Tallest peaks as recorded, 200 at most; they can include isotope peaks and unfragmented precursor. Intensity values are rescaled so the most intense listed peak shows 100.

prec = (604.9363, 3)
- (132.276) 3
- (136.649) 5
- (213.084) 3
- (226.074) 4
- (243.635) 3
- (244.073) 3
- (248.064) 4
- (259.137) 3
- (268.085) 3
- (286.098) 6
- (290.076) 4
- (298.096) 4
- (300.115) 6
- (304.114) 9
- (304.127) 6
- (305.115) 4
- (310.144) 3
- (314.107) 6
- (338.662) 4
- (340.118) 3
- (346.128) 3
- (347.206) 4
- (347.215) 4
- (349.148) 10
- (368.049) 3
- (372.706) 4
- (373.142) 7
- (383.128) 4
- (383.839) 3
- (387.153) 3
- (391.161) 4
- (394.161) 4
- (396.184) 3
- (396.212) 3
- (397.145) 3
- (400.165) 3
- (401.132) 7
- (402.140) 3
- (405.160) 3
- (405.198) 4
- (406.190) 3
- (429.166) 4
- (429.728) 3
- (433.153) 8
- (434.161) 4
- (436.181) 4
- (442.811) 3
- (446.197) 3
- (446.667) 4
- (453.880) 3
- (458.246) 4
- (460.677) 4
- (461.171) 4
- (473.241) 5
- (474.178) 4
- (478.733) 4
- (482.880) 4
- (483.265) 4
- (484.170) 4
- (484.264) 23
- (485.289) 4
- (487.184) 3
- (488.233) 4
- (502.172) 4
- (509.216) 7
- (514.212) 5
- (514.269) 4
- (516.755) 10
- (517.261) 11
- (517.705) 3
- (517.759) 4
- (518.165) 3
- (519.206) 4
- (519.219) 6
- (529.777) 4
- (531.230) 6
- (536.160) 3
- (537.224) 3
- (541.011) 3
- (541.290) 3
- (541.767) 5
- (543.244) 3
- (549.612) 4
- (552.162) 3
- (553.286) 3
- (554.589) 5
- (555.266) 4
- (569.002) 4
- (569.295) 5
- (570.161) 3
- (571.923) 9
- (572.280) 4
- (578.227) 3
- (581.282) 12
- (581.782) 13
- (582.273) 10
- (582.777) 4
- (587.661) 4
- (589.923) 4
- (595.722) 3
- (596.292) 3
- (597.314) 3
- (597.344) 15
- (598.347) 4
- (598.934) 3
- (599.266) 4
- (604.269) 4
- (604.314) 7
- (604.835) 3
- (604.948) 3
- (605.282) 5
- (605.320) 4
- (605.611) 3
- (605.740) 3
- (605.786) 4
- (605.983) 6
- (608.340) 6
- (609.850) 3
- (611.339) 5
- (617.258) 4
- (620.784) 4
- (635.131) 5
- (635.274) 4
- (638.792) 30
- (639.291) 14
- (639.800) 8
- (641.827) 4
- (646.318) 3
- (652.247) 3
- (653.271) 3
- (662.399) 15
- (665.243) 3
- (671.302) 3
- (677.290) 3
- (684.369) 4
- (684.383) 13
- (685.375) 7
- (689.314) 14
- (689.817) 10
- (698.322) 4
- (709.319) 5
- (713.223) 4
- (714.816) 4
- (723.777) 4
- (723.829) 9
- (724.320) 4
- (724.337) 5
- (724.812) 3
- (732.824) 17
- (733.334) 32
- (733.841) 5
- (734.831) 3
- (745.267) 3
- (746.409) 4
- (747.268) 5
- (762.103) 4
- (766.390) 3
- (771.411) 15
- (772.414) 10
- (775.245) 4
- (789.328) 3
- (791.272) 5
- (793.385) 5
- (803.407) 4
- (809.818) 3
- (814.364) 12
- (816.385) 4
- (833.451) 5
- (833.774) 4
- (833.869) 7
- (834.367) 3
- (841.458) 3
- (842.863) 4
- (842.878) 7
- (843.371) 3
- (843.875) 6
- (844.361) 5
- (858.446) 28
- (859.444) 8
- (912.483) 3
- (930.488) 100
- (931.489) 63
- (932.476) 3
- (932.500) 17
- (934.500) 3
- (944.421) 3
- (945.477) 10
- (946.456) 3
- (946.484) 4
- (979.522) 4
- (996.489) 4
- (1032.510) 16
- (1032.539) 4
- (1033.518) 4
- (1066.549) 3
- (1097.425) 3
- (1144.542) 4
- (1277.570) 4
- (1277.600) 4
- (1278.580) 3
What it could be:
#1 [+57.0215]-AGYSTDESSSSSLHATR | highly likely, 85%
Chemical formula: C72H113N23O32; Theoretical neutral mass: 1811.7922 Da; Precursor mass error: -2.8 ppm; Intensity explained: 34%; Bonds covered: 14 of 16; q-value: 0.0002; Protein match: RNA-binding protein FXR2 (FXR2, P51116); Organism: Homo sapiens; Observed mass: 1811.787 Da
Ion assignments:
m/z 259.137: y2-NH3+
m/z 304.114: int. STD
m/z 305.115: int. STD isotope
m/z 347.206: y3+
m/z 349.148: b3+
m/z 429.728: y8++
m/z 433.153: int. STDE
m/z 434.161: int. STDE isotope
m/z 436.181: b4+
m/z 473.241: y9++
m/z 484.264: y4+
m/z 516.755: y10++
m/z 517.261: y10++ isotope
m/z 517.759: y10++ 2nd isotope
m/z 519.219: b5-H2O+
m/z 537.224: b5+
m/z 543.244: y15+++
m/z 572.280: y11-H2O++
m/z 581.282: y11++
m/z 581.782: y11++ isotope
m/z 597.344: y5+
m/z 598.347: y5+ isotope
m/z 598.934: precursor-H2O+++
m/z 599.266: precursor-H2O+++ isotope
m/z 638.792: y12++
m/z 639.291: y12++ isotope
m/z 652.247: b6+
m/z 684.383: y6+
m/z 689.314: y13++
m/z 689.817: y13++ isotope
m/z 723.829: y14-H2O++
m/z 724.320: y14-NH3++
m/z 724.337: y14-H2O++ isotope
m/z 724.812: b14-H2O++
m/z 732.824: y14++
m/z 771.411: y7+
m/z 772.414: y7+ isotope
m/z 814.364: y15++
m/z 833.869: y16-H2O++
m/z 834.367: y16-H2O++ isotope
m/z 842.878: y16++
m/z 858.446: y8+
m/z 859.444: y8+ isotope
m/z 945.477: y9+
m/z 946.484: y9+ isotope
m/z 1032.510: y10+
m/z 1033.518: y10+ isotope
m/z 1144.542: y11-NH3+

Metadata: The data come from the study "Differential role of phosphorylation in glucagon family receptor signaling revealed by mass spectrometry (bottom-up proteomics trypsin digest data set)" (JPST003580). This one is from Homo sapiens. Conditions of this sample: strain: FreeStyle 293-F; material: cells; treatment: biotinylated GCGR agonist; dose: 1 µM; time: 10 min. The proteins underwent trypsin digestion.